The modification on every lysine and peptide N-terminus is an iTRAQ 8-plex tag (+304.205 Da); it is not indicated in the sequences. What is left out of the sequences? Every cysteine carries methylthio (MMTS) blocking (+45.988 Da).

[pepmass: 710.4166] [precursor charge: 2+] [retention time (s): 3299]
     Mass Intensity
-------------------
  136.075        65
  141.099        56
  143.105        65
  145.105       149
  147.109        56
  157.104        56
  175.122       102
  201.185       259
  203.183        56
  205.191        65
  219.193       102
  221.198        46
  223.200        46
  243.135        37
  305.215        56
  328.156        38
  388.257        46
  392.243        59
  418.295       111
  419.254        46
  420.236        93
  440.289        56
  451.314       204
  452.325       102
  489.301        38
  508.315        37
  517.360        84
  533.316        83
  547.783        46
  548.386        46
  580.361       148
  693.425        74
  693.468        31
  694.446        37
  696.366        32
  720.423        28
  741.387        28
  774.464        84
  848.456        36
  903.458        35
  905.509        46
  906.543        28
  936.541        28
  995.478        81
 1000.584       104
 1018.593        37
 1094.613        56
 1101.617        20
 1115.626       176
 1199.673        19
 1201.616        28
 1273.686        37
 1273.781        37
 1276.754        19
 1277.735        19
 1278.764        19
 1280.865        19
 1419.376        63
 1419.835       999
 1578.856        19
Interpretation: DLIQMLVQR
Probability correct: 0.90
Mass error: -2.5 ppm
Backbone bonds with an ion: 6 of 8
Protein match: DNA topoisomerase 2-beta (TOP2B, Q02880)
Location: 1093-1101
Neutral mass: 1418.819 Da
Order taken from the database: I3-Q4, V7-Q8
Annotated peaks: 175.12 (y1+); 305.22 (whole tag); 392.24 (a1+); 420.24 (b1+); 533.32 (b2+); 774.46 (b4+); 905.51 (b5+); 1000.58 (y8+); 1018.59 (b6+); 1419.84 (parent+)

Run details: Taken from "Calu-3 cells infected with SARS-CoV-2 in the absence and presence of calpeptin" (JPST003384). The biological source of the sample is Homo sapiens. Recorded for this sample: strain: Calu-3; material: cells. The protease used was trypsin. Instrument = TripleTOF 5600.